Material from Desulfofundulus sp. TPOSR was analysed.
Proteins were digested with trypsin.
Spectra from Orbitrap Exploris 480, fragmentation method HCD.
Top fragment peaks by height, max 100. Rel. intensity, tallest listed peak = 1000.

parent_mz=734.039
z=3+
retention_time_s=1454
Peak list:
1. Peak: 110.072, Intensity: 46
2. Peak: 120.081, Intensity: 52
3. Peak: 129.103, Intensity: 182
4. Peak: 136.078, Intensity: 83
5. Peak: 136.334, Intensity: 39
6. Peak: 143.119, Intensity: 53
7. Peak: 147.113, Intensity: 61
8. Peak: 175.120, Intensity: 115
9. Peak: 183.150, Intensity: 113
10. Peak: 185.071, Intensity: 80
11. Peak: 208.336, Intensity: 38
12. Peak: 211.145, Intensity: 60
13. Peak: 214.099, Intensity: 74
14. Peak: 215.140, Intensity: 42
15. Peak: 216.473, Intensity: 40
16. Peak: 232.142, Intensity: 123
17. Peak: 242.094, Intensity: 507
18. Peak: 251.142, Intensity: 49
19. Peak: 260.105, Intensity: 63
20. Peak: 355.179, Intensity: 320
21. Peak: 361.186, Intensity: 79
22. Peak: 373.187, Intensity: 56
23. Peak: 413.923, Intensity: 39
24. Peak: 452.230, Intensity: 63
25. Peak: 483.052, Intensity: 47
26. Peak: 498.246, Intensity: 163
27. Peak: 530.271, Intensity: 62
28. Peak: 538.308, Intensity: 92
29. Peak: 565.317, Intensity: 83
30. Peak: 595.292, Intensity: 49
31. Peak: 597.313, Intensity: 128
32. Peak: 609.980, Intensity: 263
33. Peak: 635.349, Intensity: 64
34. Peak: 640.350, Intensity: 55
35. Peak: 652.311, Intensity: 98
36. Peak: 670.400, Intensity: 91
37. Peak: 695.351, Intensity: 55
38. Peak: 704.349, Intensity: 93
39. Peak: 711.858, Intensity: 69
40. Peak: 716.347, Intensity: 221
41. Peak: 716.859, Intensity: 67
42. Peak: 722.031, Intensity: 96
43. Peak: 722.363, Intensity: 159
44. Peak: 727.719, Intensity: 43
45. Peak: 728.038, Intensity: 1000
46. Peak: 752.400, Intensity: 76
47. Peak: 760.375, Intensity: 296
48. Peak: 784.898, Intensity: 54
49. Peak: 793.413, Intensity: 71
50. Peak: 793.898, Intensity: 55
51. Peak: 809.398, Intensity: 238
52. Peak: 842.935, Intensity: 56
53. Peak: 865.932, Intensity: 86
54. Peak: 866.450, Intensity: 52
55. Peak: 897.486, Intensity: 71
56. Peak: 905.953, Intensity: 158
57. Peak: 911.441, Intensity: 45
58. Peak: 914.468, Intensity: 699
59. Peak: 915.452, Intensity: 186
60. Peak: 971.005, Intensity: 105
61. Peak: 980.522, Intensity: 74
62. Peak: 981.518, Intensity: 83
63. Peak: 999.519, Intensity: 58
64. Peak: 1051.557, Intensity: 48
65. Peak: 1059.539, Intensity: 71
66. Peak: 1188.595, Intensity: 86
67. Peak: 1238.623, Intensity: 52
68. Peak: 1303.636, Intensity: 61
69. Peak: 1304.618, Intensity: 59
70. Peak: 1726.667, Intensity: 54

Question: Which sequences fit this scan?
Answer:
1. W[+15.9949]GLPIWKDENGKYVHEGR | fairly high, 90%

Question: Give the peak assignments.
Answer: 110.072 H immonium; 136.078 Y immonium; 175.120 y1; 183.150 int(LP-CO); 211.145 int(LP); 232.142 y2; 242.094 b2-H2O; 260.105 b2; 355.179 b3-H2O; 361.186 y3; 373.187 b3; 452.230 b4-H2O; 498.246 y4; 530.271 y9++; 565.317 b5-H2O; 597.313 y5; 609.980 y15+++; 640.350 int(PIWKD); 652.311 y11++; 711.858 b12-H2O++; 716.347 y12++; 728.038 precursor-H2O+++; 760.375 y6; 793.413 b13-H2O++; 793.898 b13-NH3++; 809.398 y13++; 842.935 b14-H2O++; 865.932 y14++; 897.486 b7; 905.953 y15-NH3++; 914.468 y15++; 971.005 y16++; 999.519 y17++; 1059.539 y9; 1188.595 y10